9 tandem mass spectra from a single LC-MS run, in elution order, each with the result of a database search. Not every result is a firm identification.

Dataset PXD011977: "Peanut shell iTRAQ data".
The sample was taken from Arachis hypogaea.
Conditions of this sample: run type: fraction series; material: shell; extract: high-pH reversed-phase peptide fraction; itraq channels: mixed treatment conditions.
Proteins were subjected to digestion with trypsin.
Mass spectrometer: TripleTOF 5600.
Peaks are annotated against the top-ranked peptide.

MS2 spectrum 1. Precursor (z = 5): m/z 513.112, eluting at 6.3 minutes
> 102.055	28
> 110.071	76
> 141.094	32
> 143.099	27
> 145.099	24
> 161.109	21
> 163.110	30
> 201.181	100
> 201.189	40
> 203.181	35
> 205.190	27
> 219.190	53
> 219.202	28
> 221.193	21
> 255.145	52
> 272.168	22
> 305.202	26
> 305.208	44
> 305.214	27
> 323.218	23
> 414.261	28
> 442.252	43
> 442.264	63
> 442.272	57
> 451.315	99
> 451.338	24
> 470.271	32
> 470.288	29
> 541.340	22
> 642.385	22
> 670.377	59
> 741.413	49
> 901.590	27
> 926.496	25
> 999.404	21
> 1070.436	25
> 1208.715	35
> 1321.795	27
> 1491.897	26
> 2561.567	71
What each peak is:
255.145 y2-NH3
1208.715 b5
470.271 y4
102.055 E immonium
414.261 y9+++
1321.795 b6
1491.897 b8
272.168 y2
Peptide call: (itraq8)-RGK(itraq8)EELVAPAK(itraq8)PTPR [probable, 90%]
Calculated mass: 2560.5581 Da

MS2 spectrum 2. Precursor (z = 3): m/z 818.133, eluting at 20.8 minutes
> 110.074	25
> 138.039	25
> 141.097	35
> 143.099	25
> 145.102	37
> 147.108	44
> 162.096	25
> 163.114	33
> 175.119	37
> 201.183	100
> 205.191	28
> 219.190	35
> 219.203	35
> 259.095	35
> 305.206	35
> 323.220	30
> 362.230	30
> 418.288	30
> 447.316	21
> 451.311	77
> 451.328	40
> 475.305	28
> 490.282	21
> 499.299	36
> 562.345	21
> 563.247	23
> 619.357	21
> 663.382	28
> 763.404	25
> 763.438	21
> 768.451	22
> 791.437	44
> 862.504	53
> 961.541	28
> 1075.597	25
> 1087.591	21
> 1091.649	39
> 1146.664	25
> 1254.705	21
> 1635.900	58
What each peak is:
451.311 y1
862.504 b6
791.437 b5
1091.649 y7
362.230 b1
663.382 b4
475.305 b2
961.541 b7
1075.597 b8
1146.664 b9
768.451 y4
562.345 b3
447.316 a2
Peptide call: (itraq8)-GISTQAVNANTPILDTTK(itraq8) [probable, 90%]
Calculated mass: 2451.3794 Da

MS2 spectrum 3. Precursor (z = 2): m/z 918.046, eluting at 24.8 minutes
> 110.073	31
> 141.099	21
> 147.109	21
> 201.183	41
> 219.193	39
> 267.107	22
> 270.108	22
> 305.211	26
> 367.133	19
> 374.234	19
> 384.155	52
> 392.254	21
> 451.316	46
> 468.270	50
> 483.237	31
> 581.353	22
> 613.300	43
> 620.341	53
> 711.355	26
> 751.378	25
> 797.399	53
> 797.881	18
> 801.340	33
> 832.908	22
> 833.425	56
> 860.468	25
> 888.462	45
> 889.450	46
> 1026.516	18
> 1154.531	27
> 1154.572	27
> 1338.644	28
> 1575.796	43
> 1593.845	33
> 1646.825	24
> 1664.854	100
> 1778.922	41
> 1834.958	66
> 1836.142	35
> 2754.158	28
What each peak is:
468.270 b1
451.316 y1
110.073 H immonium
305.211 tag ion
581.353 b2
Peptide call: (itraq8)-YLHDLPVEIK(itraq8) [probable, 90%]
Calculated mass: 1834.0814 Da

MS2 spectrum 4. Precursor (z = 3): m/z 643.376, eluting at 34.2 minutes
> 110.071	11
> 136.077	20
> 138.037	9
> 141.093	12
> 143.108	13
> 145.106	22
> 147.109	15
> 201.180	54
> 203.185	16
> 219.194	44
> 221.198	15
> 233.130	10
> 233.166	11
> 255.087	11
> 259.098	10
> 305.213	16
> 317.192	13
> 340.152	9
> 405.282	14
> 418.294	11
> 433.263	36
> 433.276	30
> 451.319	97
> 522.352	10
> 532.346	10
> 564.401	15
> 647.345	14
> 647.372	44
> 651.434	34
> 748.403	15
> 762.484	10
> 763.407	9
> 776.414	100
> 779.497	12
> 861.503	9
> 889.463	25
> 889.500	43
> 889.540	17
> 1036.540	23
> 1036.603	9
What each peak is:
776.414 b4
451.319 y1
647.372 b3
889.500 b5
651.434 y3
433.276 b1
305.213 tag ion
564.401 y2
405.282 a1
779.497 y4
762.484 y4-NH3
532.346 b2
861.503 a5
Peptide call: (itraq8)-QVDEIFIQSIK(itraq8) [secure, 99%]
Calculated mass: 1927.1240 Da

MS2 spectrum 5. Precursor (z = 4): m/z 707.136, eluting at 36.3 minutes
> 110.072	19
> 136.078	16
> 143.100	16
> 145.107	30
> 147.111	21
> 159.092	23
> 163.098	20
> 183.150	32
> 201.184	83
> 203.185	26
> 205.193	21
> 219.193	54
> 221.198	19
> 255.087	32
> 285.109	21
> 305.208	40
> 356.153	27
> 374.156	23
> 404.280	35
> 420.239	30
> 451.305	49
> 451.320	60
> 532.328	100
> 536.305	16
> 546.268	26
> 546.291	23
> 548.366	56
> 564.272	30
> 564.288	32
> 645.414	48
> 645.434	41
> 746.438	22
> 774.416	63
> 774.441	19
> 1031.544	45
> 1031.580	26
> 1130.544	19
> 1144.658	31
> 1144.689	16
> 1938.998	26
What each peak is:
451.320 y1
564.288 b3
420.239 b1
1938.998 y13
546.291 b3-H2O
746.438 a5
774.441 b5
536.305 a3
Peptide call: (itraq8)-DGSPLIPLTEFREQEIMNK(itraq8) [probable, 90%]
Calculated mass: 2824.5254 Da

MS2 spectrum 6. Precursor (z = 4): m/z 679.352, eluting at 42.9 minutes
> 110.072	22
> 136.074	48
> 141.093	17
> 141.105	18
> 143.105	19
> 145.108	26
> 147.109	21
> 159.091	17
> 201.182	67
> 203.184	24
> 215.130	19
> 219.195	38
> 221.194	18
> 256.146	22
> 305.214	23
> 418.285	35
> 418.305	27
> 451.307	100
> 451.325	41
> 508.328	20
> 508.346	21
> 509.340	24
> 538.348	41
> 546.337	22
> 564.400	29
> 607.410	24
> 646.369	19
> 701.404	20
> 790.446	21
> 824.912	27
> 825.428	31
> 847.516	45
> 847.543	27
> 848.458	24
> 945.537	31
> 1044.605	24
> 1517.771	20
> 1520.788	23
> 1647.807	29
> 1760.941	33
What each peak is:
136.074 Y immonium
538.348 y2
451.325 y1
848.458 b6
305.214 tag ion
110.072 H immonium
701.404 y3
Peptide call: (itraq8)-LGGNAMLVDAEHAFDPAYSK(itraq8) [uncertain, 60%]

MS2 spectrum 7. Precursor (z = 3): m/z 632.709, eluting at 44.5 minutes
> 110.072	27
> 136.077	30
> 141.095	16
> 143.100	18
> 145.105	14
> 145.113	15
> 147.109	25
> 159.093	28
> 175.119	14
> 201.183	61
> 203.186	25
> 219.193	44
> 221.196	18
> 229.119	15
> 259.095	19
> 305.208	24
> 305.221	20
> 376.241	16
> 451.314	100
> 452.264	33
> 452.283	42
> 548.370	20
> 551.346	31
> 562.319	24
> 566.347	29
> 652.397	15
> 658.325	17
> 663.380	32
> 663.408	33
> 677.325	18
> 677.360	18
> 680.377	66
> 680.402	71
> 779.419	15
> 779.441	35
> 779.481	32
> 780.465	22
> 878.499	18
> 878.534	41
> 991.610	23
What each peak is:
451.314 y1
680.402 b3
452.283 b1
878.534 b5
663.408 y3
551.346 b2
566.347 y2
991.610 b6
652.397 a3
Peptide call: (itraq8)-FVEVVLLEPDK(itraq8) [secure, 99%]
Calculated mass: 1895.1229 Da

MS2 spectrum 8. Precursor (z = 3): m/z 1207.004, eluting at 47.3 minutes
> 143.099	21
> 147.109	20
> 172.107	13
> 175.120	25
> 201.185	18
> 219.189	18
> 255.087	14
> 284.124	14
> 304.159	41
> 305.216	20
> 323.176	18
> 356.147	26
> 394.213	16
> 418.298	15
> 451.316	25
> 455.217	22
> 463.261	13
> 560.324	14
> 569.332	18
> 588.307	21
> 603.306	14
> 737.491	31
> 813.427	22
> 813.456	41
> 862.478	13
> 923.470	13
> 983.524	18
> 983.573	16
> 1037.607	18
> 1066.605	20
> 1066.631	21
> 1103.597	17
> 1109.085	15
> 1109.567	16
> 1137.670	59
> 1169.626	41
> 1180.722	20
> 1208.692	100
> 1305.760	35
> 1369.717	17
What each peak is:
1208.692 b6
1137.670 b5
813.456 y7
304.159 y2
1169.626 y10
1305.760 b7
175.120 y1
1066.631 b4
569.332 b5++
1109.085 y20++
560.324 b5-H2O++
603.306 y5
Peptide call: (itraq8)-K(itraq8)EEAAAPPPPQAPEEVSIWGIPLLADER [probable, 90%]
Calculated mass: 3617.9555 Da

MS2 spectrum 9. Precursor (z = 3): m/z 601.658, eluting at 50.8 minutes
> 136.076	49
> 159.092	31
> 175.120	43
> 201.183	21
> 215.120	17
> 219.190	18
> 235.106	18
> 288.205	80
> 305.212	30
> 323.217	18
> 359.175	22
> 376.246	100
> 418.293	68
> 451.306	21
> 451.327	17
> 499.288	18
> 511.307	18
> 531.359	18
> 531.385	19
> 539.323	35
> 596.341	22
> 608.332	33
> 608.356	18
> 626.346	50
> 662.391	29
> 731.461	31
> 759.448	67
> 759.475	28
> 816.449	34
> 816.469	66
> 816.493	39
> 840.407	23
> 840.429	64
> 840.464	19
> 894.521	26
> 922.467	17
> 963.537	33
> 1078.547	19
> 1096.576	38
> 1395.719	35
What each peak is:
376.246 b1
288.205 y2
759.448 y6
816.469 y7
840.429 b5
626.346 b3
136.076 Y immonium
175.120 y1
539.323 b2
963.537 y8
608.332 b3-H2O
305.212 tag ion
662.391 y5
1078.547 y9
Peptide call: (itraq8)-AYSVDFGPFNILR [secure, 99%]
Calculated mass: 1801.9670 Da